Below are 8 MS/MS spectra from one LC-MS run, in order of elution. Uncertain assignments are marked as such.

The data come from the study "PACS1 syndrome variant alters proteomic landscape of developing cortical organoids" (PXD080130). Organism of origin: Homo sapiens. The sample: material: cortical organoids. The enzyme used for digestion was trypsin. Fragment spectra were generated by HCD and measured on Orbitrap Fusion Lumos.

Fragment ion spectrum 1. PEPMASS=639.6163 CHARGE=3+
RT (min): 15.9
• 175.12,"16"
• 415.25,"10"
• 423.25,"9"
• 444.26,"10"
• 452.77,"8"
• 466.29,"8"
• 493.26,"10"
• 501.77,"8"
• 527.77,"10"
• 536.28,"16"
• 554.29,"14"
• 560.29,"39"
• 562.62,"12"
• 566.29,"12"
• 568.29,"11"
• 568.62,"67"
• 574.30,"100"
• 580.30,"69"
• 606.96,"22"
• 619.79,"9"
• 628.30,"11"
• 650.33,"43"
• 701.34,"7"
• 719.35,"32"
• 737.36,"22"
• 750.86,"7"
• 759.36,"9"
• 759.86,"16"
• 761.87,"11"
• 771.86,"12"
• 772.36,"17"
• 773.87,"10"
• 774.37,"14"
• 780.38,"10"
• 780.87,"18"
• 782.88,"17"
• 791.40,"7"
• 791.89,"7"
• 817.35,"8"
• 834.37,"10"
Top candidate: [+304.2071]-S[+79.9663]GSRGRDS[+79.9663]PYQSR (0.55); or [+304.2071]-SGS[+79.9663]RGRDS[+79.9663]PYQSR (0.35)
Peaks accounted for for the leading candidate: {"650.33": "y5", "719.35": "y6-H3PO4", "606.96": "precursor-H3PO4 3+", "772.36": "b4", "175.12": "y1", "834.37": "y7-H3PO4", "444.26": "b6-H3PO4 2+", "501.77": "b7-H3PO4 2+"}

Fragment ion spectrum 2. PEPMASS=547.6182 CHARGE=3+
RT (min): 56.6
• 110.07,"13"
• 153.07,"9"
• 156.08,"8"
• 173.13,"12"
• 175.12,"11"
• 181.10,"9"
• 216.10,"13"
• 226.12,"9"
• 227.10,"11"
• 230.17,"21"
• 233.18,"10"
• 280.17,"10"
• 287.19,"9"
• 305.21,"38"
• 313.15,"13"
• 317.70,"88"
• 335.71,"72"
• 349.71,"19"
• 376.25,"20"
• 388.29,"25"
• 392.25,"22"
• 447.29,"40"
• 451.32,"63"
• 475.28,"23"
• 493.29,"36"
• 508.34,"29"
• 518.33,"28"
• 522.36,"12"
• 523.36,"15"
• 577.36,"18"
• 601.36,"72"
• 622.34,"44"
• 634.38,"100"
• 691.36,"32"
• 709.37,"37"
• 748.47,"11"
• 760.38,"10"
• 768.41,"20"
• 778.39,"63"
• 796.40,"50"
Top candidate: [+304.2071]-STESSIGS[+79.9663]GK[+304.2071] (0.99)
Elemental formula: C53[13C]14H116N13[15N]4O27P
Error: +0.8 ppm
Intensity explained: 58%
Bonds covered: 7 of 9
Peaks accounted for: {"634.38": "y4-H3PO4", "317.70": "y4-H3PO4 2+", "778.39": "b5-H2O", "451.32": "y1", "796.40": "b5", "622.34": "b3", "305.21": "cleaved tag", "709.37": "b4", "493.29": "b2", "691.36": "b4-H2O", "508.34": "y2", "475.28": "b2-H2O", "392.25": "b1", "768.41": "a5", "577.36": "y3-H3PO4"}

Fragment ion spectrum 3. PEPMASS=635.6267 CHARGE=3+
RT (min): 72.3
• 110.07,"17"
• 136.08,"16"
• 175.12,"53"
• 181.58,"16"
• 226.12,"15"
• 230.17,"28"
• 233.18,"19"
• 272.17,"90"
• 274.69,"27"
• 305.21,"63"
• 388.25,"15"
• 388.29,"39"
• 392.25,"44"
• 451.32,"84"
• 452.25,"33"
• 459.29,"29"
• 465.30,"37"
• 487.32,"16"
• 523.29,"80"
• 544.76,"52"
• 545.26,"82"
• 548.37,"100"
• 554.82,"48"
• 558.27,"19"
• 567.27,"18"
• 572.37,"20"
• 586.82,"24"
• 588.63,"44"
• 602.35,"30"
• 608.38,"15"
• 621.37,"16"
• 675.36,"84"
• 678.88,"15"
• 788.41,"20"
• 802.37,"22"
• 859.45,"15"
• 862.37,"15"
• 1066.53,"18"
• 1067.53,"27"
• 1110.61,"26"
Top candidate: [+304.2071]-M[+15.9949]AT[+79.9663]LYSRTQT[+79.9663]PR (0.20); or [+304.2071]-M[+15.9949]ATLYS[+79.9663]RTQT[+79.9663]PR (0.15); or [+304.2071]-M[+15.9949]ATLY[+79.9663]SRTQT[+79.9663]PR (0.15); or [+304.2071]-M[+15.9949]ATLYSRT[+79.9663]QT[+79.9663]PR (0.10); or something unlisted (0.40)
Peaks accounted for for the leading candidate: {"272.17": "y2", "523.29": "b2", "305.21": "cleaved tag", "175.12": "y1", "452.25": "b1", "459.29": "b2-CH4SO", "136.08": "imm. Y"}

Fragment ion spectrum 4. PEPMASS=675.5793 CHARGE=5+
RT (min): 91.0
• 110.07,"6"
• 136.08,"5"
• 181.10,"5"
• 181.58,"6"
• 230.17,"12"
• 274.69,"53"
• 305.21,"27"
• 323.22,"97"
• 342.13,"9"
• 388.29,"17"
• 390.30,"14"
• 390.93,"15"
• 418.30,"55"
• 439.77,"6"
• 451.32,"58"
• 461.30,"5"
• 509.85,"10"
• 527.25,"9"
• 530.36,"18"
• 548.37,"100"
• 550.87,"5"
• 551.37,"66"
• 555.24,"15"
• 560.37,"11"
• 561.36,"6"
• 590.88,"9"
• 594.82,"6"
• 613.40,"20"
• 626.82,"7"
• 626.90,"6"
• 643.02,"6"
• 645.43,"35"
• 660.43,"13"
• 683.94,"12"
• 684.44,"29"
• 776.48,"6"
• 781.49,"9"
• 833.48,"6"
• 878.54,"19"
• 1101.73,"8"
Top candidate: [+304.2071]-IPAK[+304.2071]T[+79.9663]PPAPK[+304.2071]T[+79.9663]PPSSGEPPK[+304.2071] (0.35); or [+304.2071]-IPAK[+304.2071]T[+79.9663]PPAPK[+304.2071]TPPSS[+79.9663]GEPPK[+304.2071] (0.30); or [+304.2071]-IPAK[+304.2071]T[+79.9663]PPAPK[+304.2071]TPPS[+79.9663]SGEPPK[+304.2071] (0.20); or something unlisted (0.15)
Peaks accounted for for the leading candidate: {"548.37": "y2", "323.22": "y3 2+", "551.37": "b5-H3PO4 2+", "451.32": "y1", "418.30": "b1", "274.69": "y2 2+", "645.43": "y3", "305.21": "cleaved tag", "530.36": "y2-H2O", "555.24": "int. PPSSGE", "390.30": "a1", "683.94": "b8-H3PO4 2+", "509.85": "b4 2+", "1101.73": "b5-H3PO4"}

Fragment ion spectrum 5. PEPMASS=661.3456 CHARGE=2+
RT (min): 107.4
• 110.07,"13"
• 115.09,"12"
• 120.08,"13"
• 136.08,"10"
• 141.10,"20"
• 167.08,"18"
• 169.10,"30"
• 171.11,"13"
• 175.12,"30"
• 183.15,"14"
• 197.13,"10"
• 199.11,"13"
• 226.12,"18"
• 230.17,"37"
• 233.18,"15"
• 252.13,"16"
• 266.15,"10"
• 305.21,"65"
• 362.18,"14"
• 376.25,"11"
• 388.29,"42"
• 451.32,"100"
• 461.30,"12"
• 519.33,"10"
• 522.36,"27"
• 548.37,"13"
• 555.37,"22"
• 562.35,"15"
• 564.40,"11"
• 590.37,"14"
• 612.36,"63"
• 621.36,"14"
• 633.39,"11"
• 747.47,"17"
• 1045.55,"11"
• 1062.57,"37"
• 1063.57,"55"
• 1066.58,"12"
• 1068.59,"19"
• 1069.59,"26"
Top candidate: [+304.2071]-LGSFGS[+79.9663]ITR (0.35); or [+304.2071]-LGSFGSIT[+79.9663]R (0.20); or something unlisted (0.45)
Peaks accounted for for the leading candidate: {"305.21": "cleaved tag", "612.36": "precursor-H3PO4 2+", "175.12": "y1", "562.35": "b3", "120.08": "imm. F"}

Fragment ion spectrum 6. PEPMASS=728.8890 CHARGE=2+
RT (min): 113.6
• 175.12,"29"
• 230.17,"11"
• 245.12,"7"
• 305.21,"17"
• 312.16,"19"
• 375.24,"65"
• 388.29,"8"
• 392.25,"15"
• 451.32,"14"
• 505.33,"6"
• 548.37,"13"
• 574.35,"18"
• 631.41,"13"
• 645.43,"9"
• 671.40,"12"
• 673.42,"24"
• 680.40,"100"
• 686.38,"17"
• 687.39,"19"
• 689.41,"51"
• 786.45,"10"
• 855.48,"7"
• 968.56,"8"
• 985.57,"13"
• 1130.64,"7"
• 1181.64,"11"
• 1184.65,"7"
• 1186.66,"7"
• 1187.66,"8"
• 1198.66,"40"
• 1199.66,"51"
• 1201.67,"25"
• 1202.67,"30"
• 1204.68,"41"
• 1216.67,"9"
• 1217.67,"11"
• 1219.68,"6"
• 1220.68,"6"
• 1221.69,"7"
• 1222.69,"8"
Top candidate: [+304.2071]-SLS[+79.9663]VPVDLSR (0.98)
Elemental formula: C54[13C]7H107N14[15N]2O22P
Error: -1.7 ppm
Intensity explained: 28%
Bonds covered: 5 of 9
Peaks accounted for: {"375.24": "y3", "175.12": "y1", "673.42": "b4-H3PO4", "312.16": "int. PVD", "574.35": "b3-H3PO4", "305.21": "cleaved tag", "686.38": "y6", "392.25": "b1", "245.12": "y2-NH3", "505.33": "b2"}

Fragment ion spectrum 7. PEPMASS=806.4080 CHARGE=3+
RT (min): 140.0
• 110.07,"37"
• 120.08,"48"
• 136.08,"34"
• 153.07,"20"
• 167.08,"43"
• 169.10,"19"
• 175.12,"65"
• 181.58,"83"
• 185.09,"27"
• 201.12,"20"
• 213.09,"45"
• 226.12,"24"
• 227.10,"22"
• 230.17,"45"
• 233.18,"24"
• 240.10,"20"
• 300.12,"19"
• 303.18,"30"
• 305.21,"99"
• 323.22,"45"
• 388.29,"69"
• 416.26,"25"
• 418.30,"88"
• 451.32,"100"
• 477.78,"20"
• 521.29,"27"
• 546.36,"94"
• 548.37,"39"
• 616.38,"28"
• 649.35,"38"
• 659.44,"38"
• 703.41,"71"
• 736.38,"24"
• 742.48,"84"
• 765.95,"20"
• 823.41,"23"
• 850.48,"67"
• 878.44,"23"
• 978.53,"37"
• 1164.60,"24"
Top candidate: [+304.2071]-LQIT[+79.9663]PDSNGEQFSSLIQR (0.98)
Elemental formula: C95[13C]7H167N26[15N]2O37P
Error: +2.5 ppm
Intensity explained: 53%
Bonds covered: 11 of 17
Peaks accounted for: {"305.21": "cleaved tag", "546.36": "b2", "418.30": "b1", "742.48": "b4-H3PO4", "703.41": "y6", "850.48": "y7", "175.12": "y1", "120.08": "imm. F", "213.09": "int. PD", "659.44": "b3", "978.53": "y8", "303.18": "y2", "616.38": "y5", "185.09": "int. PD-CO", "416.26": "y3", "1164.60": "y10", "201.12": "int. SL", "300.12": "int. PDS"}

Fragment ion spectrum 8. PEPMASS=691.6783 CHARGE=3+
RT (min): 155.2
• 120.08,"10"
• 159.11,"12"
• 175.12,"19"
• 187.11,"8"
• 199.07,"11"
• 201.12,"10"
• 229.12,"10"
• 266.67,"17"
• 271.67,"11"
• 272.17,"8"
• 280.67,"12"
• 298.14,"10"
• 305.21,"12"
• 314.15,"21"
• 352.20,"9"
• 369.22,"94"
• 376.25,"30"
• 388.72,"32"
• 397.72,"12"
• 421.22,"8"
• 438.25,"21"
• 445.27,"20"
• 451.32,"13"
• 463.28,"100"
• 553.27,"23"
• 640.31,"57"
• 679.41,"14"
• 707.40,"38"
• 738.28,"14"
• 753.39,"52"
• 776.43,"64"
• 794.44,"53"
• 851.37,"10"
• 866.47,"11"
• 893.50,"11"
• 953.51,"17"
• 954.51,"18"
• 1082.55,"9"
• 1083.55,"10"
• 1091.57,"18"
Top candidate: [+304.2071]-ASPFSVESLLSDS[+79.9663]PPR (0.99)
Elemental formula: C82[13C]7H143N20[15N]2O32P
Error: -1.0 ppm
Intensity explained: 84%
Bonds covered: 10 of 15
Peaks accounted for: {"463.28": "b2", "369.22": "y3", "776.43": "b5-H2O", "640.31": "y11 2+", "794.44": "b5", "753.39": "y7-H3PO4", "707.40": "b4", "376.25": "b1", "553.27": "y5-H3PO4", "438.25": "y4-H3PO4", "445.27": "b2-H2O", "175.12": "y1", "954.51": "y9-H3PO4 M+1", "1091.57": "b8-H2O", "953.51": "y9-H3PO4", "738.28": "y6", "679.41": "a4", "159.11": "int. SV-CO", "305.21": "cleaved tag", "866.47": "y8-H3PO4", "893.50": "b6", "120.08": "imm. F", "201.12": "int. SL", "1083.55": "y10-H3PO4 M+1", "229.12": "int. VE", "851.37": "y7", "1082.55": "y10-H3PO4", "352.20": "y3-NH3", "187.11": "int. SV", "272.17": "y2"}